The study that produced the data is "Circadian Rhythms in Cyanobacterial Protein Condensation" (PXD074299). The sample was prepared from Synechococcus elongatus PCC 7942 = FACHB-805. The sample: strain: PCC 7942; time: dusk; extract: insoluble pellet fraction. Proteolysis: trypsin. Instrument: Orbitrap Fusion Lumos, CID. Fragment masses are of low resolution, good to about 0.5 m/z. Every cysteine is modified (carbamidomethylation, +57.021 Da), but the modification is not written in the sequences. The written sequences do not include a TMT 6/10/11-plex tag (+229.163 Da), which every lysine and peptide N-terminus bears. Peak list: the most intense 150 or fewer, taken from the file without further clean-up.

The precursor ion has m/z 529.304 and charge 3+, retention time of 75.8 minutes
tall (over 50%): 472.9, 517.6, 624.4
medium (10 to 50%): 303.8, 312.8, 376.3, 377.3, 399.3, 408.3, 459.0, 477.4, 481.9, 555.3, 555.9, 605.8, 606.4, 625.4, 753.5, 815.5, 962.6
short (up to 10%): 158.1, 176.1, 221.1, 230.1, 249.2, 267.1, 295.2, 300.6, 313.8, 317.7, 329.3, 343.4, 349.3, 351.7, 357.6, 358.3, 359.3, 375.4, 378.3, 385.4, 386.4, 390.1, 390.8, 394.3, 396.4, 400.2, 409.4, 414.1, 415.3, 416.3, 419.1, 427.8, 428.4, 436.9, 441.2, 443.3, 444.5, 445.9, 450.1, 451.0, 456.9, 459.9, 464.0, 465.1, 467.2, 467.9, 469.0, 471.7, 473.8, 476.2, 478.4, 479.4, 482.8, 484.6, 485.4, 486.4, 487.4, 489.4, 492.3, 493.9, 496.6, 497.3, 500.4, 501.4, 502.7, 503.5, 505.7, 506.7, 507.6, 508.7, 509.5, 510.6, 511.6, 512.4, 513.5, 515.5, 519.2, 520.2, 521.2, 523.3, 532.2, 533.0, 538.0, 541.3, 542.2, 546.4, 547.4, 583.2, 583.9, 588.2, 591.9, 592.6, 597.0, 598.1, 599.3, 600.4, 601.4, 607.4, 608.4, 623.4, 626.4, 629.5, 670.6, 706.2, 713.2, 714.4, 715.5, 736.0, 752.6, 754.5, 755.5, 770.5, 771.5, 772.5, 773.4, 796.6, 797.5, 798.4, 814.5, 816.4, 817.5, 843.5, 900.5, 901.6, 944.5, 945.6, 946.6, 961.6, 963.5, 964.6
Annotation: 376.3 y1 | 477.4 y2 | 624.4 y3 | 312.8 y3^2 | 771.5 y4 | 386.4 y4^2 | 436.9 y5^2 | 600.4 b3 | 714.4 b4 | 815.5 b5 | 408.3 b5^2 | 962.6 b6 | 481.9 b6^2 | 555.3 b7^2 | 753.5 y4-18 | 427.8 y5-18^2 | 797.5 b5-18 | 399.3 b5-18^2 | 472.9 b6-18^2 | 546.4 b7-18^2 | 597.0 b8-18^2 | 478.4 y2 isotope | 601.4 b3 isotope | 625.4 y3 isotope | 715.5 b4 isotope | 772.5 y4 isotope | 816.4 b5 isotope | 963.5 b6 isotope
Peptide call: ELQNTFFTK (0.99)
PTMs: only the fixed ones | Formula: C68[13C]8H118N14[15N]2O20 | Monoisotopic mass: 1584.8917 Da | Share of listed intensity explained: 63% | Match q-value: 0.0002 | Organism: Synechococcus sp. | Measured neutral mass: 1584.890 Da | Residues the ladder does not order: E1-Q3